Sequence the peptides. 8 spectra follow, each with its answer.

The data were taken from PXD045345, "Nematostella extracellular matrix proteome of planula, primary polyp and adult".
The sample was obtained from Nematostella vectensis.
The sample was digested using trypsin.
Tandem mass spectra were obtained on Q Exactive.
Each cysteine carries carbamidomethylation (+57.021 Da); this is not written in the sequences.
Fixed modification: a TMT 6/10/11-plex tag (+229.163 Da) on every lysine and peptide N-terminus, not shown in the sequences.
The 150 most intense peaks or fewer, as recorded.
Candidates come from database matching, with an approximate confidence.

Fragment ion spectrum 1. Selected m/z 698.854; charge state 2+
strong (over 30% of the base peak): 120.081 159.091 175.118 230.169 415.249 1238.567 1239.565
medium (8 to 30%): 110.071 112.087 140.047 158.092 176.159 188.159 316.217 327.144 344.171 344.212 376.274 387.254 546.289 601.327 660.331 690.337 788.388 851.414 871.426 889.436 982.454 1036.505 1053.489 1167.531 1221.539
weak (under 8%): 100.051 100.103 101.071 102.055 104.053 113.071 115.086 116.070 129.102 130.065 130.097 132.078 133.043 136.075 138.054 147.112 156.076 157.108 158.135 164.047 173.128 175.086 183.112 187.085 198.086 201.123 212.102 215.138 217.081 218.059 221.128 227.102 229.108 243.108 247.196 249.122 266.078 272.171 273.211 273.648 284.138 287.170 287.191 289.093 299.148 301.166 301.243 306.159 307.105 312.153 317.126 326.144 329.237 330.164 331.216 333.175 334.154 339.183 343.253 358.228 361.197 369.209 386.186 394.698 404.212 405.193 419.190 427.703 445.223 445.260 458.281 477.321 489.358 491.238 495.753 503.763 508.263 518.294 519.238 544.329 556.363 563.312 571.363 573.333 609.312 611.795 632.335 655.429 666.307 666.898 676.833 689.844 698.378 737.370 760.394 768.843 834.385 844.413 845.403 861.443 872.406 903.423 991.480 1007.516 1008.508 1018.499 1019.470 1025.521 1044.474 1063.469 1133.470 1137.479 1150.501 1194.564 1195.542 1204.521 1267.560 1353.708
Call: NAMNQTFWR
How sure: confident, 99%
Monoisotopic mass: 1395.6920 Da | Share of listed intensity explained: 53% | Cleavages seen: 8 of 8 | Organism: Nematostella vectensis
Identified fragments:
m/z 101.071: imm Q
m/z 104.053: imm M
m/z 112.087: imm R-NH3
m/z 120.081: imm F
m/z 157.108: y1-H2O
m/z 158.092: y1-NH3
m/z 159.091: imm W
m/z 175.118: y1
m/z 221.128: int(TF-CO)
m/z 230.169: whole tag
m/z 243.108: int(NQ)
m/z 249.122: int(TF)
m/z 306.159: int(FW-CO)
m/z 316.217: a1
m/z 317.126: int(AMN)
m/z 334.154: int(FW)
m/z 344.171: y2-NH3
m/z 344.212: b1
m/z 361.197: y2
m/z 387.254: a2
m/z 415.249: b2
m/z 491.238: y3-NH3
m/z 508.263: y3
m/z 518.294: a3
m/z 546.289: b3
m/z 609.312: y4
m/z 632.335: a4
m/z 660.331: b4
m/z 689.844: parent-H2O^2
m/z 690.337: parent-NH3^2
m/z 737.370: y5
m/z 760.394: a5
m/z 788.388: b5
m/z 834.385: y6-NH3
m/z 851.414: y6
m/z 861.443: a6
m/z 871.426: b6-H2O
m/z 872.406: b6-NH3
m/z 889.436: b6
m/z 982.454: y7
m/z 1008.508: a7
m/z 1018.499: b7-H2O
m/z 1019.470: b7-NH3
m/z 1036.505: b7
m/z 1053.489: y8

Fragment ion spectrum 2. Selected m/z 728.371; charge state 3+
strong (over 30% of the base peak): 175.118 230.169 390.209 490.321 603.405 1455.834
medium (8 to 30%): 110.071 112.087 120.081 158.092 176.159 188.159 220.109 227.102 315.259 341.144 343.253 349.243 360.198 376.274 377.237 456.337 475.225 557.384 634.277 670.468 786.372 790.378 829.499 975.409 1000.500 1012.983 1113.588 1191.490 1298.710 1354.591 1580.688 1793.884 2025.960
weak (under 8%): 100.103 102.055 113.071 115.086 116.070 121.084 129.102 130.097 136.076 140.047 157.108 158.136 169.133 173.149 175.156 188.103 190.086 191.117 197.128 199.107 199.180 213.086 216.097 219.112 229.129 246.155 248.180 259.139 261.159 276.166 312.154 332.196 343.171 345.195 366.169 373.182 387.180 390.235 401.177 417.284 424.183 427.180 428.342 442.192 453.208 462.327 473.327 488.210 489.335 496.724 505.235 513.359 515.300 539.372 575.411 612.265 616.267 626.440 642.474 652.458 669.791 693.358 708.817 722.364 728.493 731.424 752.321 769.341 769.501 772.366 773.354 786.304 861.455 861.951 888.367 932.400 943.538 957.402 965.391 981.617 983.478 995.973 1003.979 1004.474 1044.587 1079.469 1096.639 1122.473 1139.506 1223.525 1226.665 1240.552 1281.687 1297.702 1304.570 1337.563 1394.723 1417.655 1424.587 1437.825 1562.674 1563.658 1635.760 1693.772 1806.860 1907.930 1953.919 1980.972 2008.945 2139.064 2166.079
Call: FLIPENTFSDREDGGTR
How sure: confident, 99%
Monoisotopic mass: 2182.0858 Da | Share of listed intensity explained: 50% | Cleavages seen: 14 of 16 | Organism: Nematostella vectensis
Identified fragments:
m/z 102.055: imm E
m/z 112.087: imm R-NH3
m/z 120.081: imm F
m/z 121.084: imm F iso1
m/z 157.108: y1-H2O
m/z 158.092: y1-NH3
m/z 175.118: y1
m/z 188.103: int(NT-CO)
m/z 199.107: int(PE-CO)
m/z 216.097: int(NT)
m/z 227.102: int(PE)
m/z 230.169: whole tag
m/z 259.139: y2-NH3
m/z 276.166: y2
m/z 341.144: int(PEN)
m/z 349.243: a1
m/z 373.182: y4-NH3
m/z 377.237: b1
m/z 387.180: y7-NH3^2
m/z 390.209: y4
m/z 401.177: int(DRE)
m/z 442.192: int(PENT)
m/z 453.208: y8^2
m/z 462.327: a2
m/z 488.210: y5-NH3
m/z 490.321: b2
m/z 496.724: y9^2
m/z 505.235: y5
m/z 575.411: a3
m/z 603.405: b3
m/z 612.265: y11-NH3^2
m/z 616.267: y6-H2O
m/z 634.277: y6
m/z 722.364: parent-H2O^3
m/z 772.366: y7-H2O
m/z 773.354: y7-NH3
m/z 790.378: y7
m/z 829.499: b5
m/z 943.538: b6
m/z 975.409: y9-NH3
m/z 1044.587: b7
m/z 1122.473: y10-NH3
m/z 1139.506: y10
m/z 1223.525: y11-NH3
m/z 1240.552: y11
m/z 1337.563: y12-NH3
m/z 1354.591: y12
m/z 1562.674: y14-H2O
m/z 1563.658: y14-NH3
m/z 1580.688: y14
m/z 1693.772: y15
m/z 1793.884: b13
m/z 1806.860: y16
m/z 1907.930: b15

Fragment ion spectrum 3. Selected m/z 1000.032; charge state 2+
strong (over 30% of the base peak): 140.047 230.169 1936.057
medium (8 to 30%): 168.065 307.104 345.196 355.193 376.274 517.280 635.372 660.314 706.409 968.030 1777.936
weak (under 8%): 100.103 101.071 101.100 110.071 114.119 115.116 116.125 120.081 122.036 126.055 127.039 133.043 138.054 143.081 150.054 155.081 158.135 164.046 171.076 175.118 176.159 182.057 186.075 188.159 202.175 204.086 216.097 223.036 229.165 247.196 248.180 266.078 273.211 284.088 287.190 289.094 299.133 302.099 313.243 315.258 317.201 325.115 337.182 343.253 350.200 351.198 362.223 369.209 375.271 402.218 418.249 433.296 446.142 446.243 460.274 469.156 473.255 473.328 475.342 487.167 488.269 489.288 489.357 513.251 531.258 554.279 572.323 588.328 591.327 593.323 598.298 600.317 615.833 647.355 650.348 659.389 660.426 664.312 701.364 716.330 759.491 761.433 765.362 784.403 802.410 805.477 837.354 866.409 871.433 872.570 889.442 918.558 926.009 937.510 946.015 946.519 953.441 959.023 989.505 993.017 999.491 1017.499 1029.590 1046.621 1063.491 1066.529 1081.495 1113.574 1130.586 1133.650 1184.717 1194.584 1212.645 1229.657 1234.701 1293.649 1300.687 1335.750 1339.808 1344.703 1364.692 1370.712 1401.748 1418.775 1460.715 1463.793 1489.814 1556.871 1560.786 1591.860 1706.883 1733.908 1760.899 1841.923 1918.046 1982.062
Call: DTAM(ox)TTSQLVACVK
How sure: confident, 99%
Monoisotopic mass: 1998.0531 Da | Share of listed intensity explained: 36% | Cleavages seen: 13 of 13 | Organism: Nematostella vectensis
Identified fragments:
m/z 101.071: imm Q
m/z 133.043: imm C(cam)
m/z 230.169: whole tag
m/z 317.201: a1
m/z 345.196: b1
m/z 376.274: y1
m/z 418.249: a2
m/z 446.243: b2
m/z 475.342: y2
m/z 489.288: a3
m/z 517.280: b3
m/z 600.317: b4-CH4SO
m/z 635.372: y3
m/z 664.312: b4
m/z 701.364: b5-CH4SO
m/z 706.409: y4
m/z 765.362: b5
m/z 802.410: b6-CH4SO
m/z 805.477: y5
m/z 866.409: b6
m/z 889.442: b7-CH4SO
m/z 918.558: y6
m/z 953.441: b7
m/z 968.030: parent-CH4SO^2
m/z 1017.499: b8-CH4SO
m/z 1029.590: y7-NH3
m/z 1046.621: y7
m/z 1063.491: b8-H2O
m/z 1081.495: b8
m/z 1130.586: b9-CH4SO
m/z 1133.650: y8
m/z 1194.584: b9
m/z 1229.657: b10-CH4SO
m/z 1234.701: y9
m/z 1293.649: b10
m/z 1300.687: b11-CH4SO
m/z 1335.750: y10
m/z 1364.692: b11
m/z 1418.775: y11-CH4SO
m/z 1460.715: b12-CH4SO
m/z 1489.814: y12-CH4SO

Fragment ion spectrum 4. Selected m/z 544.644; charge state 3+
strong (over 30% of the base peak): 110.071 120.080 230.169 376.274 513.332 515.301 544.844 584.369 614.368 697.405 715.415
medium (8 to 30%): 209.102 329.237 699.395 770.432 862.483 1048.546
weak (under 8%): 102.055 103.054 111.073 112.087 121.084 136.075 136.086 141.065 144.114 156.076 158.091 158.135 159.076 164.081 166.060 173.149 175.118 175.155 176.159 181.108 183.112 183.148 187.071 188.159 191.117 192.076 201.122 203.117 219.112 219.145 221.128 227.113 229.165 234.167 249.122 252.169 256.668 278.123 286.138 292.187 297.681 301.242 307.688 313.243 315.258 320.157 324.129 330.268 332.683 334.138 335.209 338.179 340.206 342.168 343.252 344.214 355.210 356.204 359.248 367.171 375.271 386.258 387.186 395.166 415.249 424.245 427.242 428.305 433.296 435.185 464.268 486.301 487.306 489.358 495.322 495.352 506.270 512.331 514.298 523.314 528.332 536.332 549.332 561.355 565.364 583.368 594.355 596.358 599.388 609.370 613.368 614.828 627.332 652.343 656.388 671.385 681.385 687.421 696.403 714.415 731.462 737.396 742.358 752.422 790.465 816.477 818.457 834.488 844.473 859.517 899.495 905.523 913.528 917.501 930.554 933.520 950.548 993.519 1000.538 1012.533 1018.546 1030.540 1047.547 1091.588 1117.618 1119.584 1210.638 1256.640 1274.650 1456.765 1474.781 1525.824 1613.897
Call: VGEVTFADAHK
How sure: confident, 99%
Monoisotopic mass: 1630.9085 Da | Share of listed intensity explained: 81% | Cleavages seen: 10 of 10 | Organism: Nematostella vectensis
Identified fragments:
m/z 102.055: imm E
m/z 110.071: imm H
m/z 111.073: imm H iso1
m/z 120.080: imm F
m/z 121.084: imm F iso1
m/z 159.076: int(GE-CO)
m/z 181.108: int(AH-CO)
m/z 183.112: int(VT-H2O)
m/z 187.071: int(GE)
m/z 191.117: int(FA-CO)
m/z 201.122: int(VT)
m/z 209.102: int(AH)
m/z 219.112: int(FA)
m/z 221.128: int(TF-CO)
m/z 230.169: whole tag
m/z 249.122: int(TF)
m/z 286.138: int(GEV)
m/z 301.242: a1
m/z 320.157: int(TFA)
m/z 324.129: int(DAH)
m/z 329.237: b1
m/z 334.138: int(FAD)
m/z 359.248: y1-NH3
m/z 376.274: y1
m/z 386.258: b2
m/z 387.186: int(GEVT)
m/z 395.166: int(ADAH)
m/z 435.185: int(TFAD)
m/z 487.306: a3
m/z 495.322: y2-H2O
m/z 513.332: y2
m/z 515.301: b3
m/z 584.369: y3
m/z 596.358: b4-H2O
m/z 614.368: b4
m/z 614.828: y9-H2O^2
m/z 652.343: y10^2
m/z 681.385: y4-H2O
m/z 687.421: a5
m/z 697.405: b5-H2O
m/z 699.395: y4
m/z 715.415: b5
m/z 752.422: y5-H2O
m/z 770.432: y5
m/z 834.488: a6
m/z 844.473: b6-H2O
m/z 862.483: b6
m/z 899.495: y6-H2O
m/z 905.523: a7
m/z 917.501: y6
m/z 933.520: b7
m/z 1000.538: y7-H2O
m/z 1018.546: y7
m/z 1030.540: b8-H2O
m/z 1048.546: b8
m/z 1091.588: a9
m/z 1117.618: y8
m/z 1119.584: b9
m/z 1256.640: b10

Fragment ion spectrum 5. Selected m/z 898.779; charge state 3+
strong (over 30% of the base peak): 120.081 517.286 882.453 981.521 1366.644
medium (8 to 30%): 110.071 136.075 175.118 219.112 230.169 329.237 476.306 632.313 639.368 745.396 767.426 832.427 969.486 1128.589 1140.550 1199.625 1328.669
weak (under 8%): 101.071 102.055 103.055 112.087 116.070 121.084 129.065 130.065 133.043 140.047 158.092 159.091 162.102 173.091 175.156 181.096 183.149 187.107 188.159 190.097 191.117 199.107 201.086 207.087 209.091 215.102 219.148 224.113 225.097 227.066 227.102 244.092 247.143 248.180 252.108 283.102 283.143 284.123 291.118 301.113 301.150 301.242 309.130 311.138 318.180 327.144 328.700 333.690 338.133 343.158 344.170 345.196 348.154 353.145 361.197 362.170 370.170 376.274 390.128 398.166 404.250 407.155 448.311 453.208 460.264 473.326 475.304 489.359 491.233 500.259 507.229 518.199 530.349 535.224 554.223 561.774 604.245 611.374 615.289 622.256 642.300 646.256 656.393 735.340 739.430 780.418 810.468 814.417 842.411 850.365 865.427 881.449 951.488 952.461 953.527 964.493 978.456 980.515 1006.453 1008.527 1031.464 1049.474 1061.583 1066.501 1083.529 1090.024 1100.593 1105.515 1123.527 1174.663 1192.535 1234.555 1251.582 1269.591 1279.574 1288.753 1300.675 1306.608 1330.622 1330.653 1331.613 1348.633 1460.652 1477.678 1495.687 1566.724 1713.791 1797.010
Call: VFYQDVFAEPEGNHSIDGVWR
How sure: confident, 99%
Monoisotopic mass: 2693.3077 Da | Share of listed intensity explained: 88% | Cleavages seen: 20 of 20 | Organism: Nematostella vectensis
Identified fragments:
m/z 101.071: imm Q
m/z 102.055: imm E
m/z 110.071: imm H
m/z 112.087: imm R-NH3
m/z 120.081: imm F
m/z 121.084: imm F iso1
m/z 136.075: imm Y
m/z 158.092: y1-NH3
m/z 159.091: imm W
m/z 173.091: int(AE-CO)
m/z 175.118: y1
m/z 187.107: int(DV-CO)
m/z 191.117: int(FA-CO)
m/z 199.107: int(EP-CO)
m/z 201.086: int(AE)
m/z 207.087: int(HS-H2O)
m/z 209.091: int(EP-H2O)
m/z 215.102: int(DV)
m/z 219.112: int(FA)
m/z 219.148: int(VF-CO)
m/z 224.113: int(NH-CO)
m/z 225.097: int(HS)
m/z 227.102: int(EP)
m/z 230.169: whole tag
m/z 244.092: int(QD)
m/z 247.143: int(VF)
m/z 252.108: int(NH)
m/z 283.102: int(EGN-H2O)
m/z 283.143: int(FY-CO)
m/z 284.123: int(PEG)
m/z 301.113: int(EGN)
m/z 301.242: a1
m/z 309.130: int(GNH)
m/z 311.138: int(FY)
m/z 318.180: int(VFA)
m/z 329.237: b1
m/z 343.158: int(QDV)
m/z 344.170: y2-NH3
m/z 348.154: int(FAE)
m/z 361.197: y2
m/z 362.170: int(DVF)
m/z 398.166: int(PEGN)
m/z 407.155: int(YQD)
m/z 448.311: a2
m/z 453.208: int(HSID)
m/z 460.264: y3
m/z 476.306: b2
m/z 500.259: y4-NH3
m/z 517.286: y4
m/z 535.224: int(PEGNH)
m/z 554.223: int(FYQD)
m/z 561.774: y10-H2O^2
m/z 611.374: a3
m/z 615.289: y5-NH3
m/z 622.256: int(PEGNHS)
m/z 632.313: y5
m/z 639.368: b3
m/z 739.430: a4
m/z 745.396: y6
m/z 767.426: b4
m/z 814.417: y7-H2O
m/z 832.427: y7
m/z 865.427: b5-NH3
m/z 882.453: b5
m/z 952.461: y8-NH3
m/z 953.527: a6
m/z 964.493: b6-NH3
m/z 969.486: y8
m/z 981.521: b6
m/z 1066.501: y9-NH3
m/z 1083.529: y9
m/z 1100.593: a7
m/z 1123.527: y10-NH3
m/z 1128.589: b7
m/z 1140.550: y10
m/z 1199.625: b8
m/z 1251.582: y11-H2O
m/z 1269.591: y11
m/z 1300.675: a9
m/z 1328.669: b9
m/z 1348.633: y12-H2O
m/z 1366.644: y12
m/z 1477.678: y13-H2O
m/z 1495.687: y13
m/z 1566.724: y14
m/z 1713.791: y15

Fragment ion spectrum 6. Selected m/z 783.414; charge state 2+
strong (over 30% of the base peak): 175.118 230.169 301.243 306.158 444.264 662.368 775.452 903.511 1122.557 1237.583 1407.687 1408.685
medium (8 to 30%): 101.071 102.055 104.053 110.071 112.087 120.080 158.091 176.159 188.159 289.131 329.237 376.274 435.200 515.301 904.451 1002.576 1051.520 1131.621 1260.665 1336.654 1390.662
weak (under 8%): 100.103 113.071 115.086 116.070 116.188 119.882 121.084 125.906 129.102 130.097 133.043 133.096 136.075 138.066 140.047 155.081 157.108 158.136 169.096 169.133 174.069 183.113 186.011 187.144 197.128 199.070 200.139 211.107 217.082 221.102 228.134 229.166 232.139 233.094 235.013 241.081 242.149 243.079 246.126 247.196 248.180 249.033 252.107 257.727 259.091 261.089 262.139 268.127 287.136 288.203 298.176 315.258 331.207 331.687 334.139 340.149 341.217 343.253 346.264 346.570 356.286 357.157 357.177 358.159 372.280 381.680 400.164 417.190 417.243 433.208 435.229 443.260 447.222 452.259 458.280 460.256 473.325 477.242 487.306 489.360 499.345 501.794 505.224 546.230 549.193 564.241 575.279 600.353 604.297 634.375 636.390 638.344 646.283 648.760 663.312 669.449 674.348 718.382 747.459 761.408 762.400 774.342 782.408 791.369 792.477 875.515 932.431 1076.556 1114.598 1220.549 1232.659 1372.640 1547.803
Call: VDAFLQVEEMR
How sure: confident, 99%
Monoisotopic mass: 1564.8122 Da | Share of listed intensity explained: 70% | Cleavages seen: 10 of 10 | Organism: Nematostella vectensis
Identified fragments:
m/z 101.071: imm Q
m/z 102.055: imm E
m/z 104.053: imm M
m/z 112.087: imm R-NH3
m/z 120.080: imm F
m/z 121.084: imm F iso1
m/z 157.108: y1-H2O
m/z 158.091: y1-NH3
m/z 175.118: y1
m/z 200.139: int(QV-CO)
m/z 228.134: int(QV)
m/z 230.169: whole tag
m/z 233.094: int(EM-CO)
m/z 241.081: int(EE-H2O)
m/z 242.149: int(LQ)
m/z 243.079: int(EM-H2O)
m/z 259.091: int(EE)
m/z 261.089: int(EM)
m/z 289.131: y2-NH3
m/z 301.243: a1
m/z 306.158: y2
m/z 329.237: b1
m/z 334.139: int(DAF)
m/z 340.149: int(VEE-H2O)
m/z 341.217: int(LQV)
m/z 357.177: int(QVE)
m/z 358.159: int(VEE)
m/z 417.190: y3-H2O
m/z 435.200: y3
m/z 444.264: b2
m/z 447.222: int(DAFL)
m/z 460.256: int(AFLQ)
m/z 487.306: a3
m/z 515.301: b3
m/z 546.230: y4-H2O
m/z 564.241: y4
m/z 634.375: a4
m/z 646.283: y5-NH3
m/z 662.368: b4
m/z 663.312: y5
m/z 747.459: a5
m/z 774.342: y6-NH3
m/z 775.452: b5
m/z 791.369: y6
m/z 875.515: a6
m/z 903.511: b6
m/z 904.451: y7
m/z 1002.576: b7
m/z 1051.520: y8
m/z 1114.598: b8-NH3
m/z 1122.557: y9
m/z 1131.621: b8
m/z 1220.549: y10-NH3
m/z 1237.583: y10
m/z 1260.665: b9

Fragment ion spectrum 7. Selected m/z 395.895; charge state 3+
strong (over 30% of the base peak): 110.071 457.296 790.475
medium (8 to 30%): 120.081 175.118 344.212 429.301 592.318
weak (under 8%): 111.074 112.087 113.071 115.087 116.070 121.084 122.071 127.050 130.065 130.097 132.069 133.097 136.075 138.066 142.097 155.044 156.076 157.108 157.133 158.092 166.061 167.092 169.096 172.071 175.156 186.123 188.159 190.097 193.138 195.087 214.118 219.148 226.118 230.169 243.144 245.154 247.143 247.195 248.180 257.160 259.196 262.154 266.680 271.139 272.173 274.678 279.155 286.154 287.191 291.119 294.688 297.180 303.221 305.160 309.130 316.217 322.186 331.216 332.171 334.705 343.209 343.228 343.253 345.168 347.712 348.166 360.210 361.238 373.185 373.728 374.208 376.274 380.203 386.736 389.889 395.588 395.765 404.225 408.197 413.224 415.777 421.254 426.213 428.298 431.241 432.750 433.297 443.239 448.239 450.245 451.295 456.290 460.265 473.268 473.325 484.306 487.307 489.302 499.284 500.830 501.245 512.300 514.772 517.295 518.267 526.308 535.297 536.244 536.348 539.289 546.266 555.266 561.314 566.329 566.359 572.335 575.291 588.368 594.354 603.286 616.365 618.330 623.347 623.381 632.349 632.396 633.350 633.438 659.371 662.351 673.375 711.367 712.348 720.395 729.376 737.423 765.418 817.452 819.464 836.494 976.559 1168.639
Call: GGLHGNVFR
How sure: confident, 99%
Monoisotopic mass: 1184.6617 Da | Share of listed intensity explained: 74% | Cleavages seen: 8 of 8 | Organism: Nematostella vectensis
Identified fragments:
m/z 110.071: imm H
m/z 111.074: imm H iso1
m/z 112.087: imm R-NH3
m/z 120.081: imm F
m/z 121.084: imm F iso1
m/z 157.108: y1-H2O
m/z 158.092: y1-NH3
m/z 167.092: int(HG-CO)
m/z 172.071: int(GN)
m/z 175.118: y1
m/z 186.123: int(NV-CO)
m/z 195.087: int(HG)
m/z 214.118: int(NV)
m/z 219.148: int(VF-CO)
m/z 230.169: whole tag
m/z 247.143: int(VF)
m/z 259.196: a1
m/z 271.139: int(GNV)
m/z 287.191: b1
m/z 305.160: y2-NH3
m/z 309.130: int(HGN)
m/z 316.217: a2
m/z 322.186: y2
m/z 344.212: b2
m/z 374.208: b6-H2O^2
m/z 389.889: parent-H2O^3
m/z 404.225: y3-NH3
m/z 408.197: int(HGNV)
m/z 413.224: y7-NH3^2
m/z 421.254: y3
m/z 429.301: a3
m/z 432.750: b7^2
m/z 450.245: y8^2
m/z 457.296: b3
m/z 518.267: y4-NH3
m/z 535.297: y4
m/z 566.359: a4
m/z 575.291: y5-NH3
m/z 592.318: y5
m/z 594.354: b4
m/z 712.348: y6-NH3
m/z 729.376: y6
m/z 737.423: a6
m/z 765.418: b6

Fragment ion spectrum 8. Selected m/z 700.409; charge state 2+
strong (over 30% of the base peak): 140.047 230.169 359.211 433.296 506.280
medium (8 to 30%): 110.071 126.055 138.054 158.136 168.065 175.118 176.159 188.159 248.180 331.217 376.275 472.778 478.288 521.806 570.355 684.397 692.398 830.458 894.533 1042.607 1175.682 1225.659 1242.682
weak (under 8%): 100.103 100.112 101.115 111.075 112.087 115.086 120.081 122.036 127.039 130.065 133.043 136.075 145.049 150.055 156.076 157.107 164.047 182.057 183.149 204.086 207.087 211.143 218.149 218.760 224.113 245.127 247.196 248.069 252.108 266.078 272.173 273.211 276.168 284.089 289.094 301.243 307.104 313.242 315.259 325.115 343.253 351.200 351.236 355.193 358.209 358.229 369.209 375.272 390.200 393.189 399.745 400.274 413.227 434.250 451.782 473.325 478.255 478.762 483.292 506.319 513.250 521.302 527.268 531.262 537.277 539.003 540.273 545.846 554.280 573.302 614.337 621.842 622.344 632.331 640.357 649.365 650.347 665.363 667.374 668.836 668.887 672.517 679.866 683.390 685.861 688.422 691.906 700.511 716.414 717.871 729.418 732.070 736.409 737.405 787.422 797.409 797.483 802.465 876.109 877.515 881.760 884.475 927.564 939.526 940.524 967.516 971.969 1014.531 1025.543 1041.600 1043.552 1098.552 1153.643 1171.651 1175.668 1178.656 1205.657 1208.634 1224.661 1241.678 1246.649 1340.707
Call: EFPINHGK
How sure: confident, 99%
Monoisotopic mass: 1398.8025 Da | Share of listed intensity explained: 45% | Cleavages seen: 7 of 7 | Organism: Nematostella vectensis
Identified fragments:
m/z 110.071: imm H
m/z 111.075: imm H iso1
m/z 120.081: imm F
m/z 230.169: whole tag
m/z 331.217: a1
m/z 358.209: int(FPI)
m/z 359.211: b1
m/z 376.275: y1
m/z 433.296: y2
m/z 478.288: a2
m/z 506.280: b2
m/z 521.302: y7^2
m/z 570.355: y3
m/z 667.374: y4-NH3
m/z 684.397: y4
m/z 688.422: a4
m/z 716.414: b4
m/z 797.483: y5
m/z 802.465: a5
m/z 830.458: b5
m/z 894.533: y6
m/z 939.526: a6
m/z 967.516: b6
m/z 1041.600: y7